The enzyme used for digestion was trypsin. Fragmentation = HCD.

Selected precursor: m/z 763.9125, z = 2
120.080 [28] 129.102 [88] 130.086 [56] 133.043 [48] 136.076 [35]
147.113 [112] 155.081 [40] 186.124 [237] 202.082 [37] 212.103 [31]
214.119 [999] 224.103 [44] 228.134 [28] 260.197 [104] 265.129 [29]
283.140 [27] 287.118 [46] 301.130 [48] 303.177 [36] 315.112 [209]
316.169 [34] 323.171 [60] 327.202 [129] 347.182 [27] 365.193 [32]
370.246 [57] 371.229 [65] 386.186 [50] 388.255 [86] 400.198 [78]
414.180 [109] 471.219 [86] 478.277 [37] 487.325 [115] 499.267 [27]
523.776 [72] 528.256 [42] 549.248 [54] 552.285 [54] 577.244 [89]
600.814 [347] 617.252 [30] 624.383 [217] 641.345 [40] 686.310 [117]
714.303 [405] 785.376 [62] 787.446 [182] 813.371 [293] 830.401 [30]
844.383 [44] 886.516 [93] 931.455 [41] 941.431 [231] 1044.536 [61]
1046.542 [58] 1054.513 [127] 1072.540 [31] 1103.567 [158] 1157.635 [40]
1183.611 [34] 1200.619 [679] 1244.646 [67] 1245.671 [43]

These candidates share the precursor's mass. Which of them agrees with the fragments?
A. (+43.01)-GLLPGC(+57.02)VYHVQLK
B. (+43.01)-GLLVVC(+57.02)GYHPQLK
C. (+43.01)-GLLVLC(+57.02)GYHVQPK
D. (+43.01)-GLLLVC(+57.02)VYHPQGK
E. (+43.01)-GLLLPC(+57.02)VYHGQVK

Answer: A
Matching b and y ions: 15 for A, 7 for B, 5 for C, 6 for D and 5 for E.

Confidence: 0.99
Assigned peaks: y1-H2O 129.102 | y1-NH3 130.086 | imm(C(cam)) 133.043 | imm(Y) 136.076 | y1 147.113 | PG internal 155.081 | a2 186.124 | b2 214.119 | VQ internal 228.134 | y2 260.197 | YH internal 301.130 | PGC(+57.02) internal 315.112 | b3 327.202 | HVQ internal 365.193 | y3-H2O 370.246 | y3-NH3 371.229 | y3 388.255 | VYH internal 400.198 | PGC(+57.02)V internal 414.180 | HVQL internal 478.277 | y4 487.325 | VYHV internal 499.267 | y8^2 523.776 | YHVQ internal 528.256 | y9^2 552.285 | PGC(+57.02)VY internal 577.244 | y10^2 600.814 | y5 624.383 | PGC(+57.02)VYH internal 714.303 | y6 787.446 | y7 886.516 | y8 1046.542 | y9 1103.567 | y10 1200.619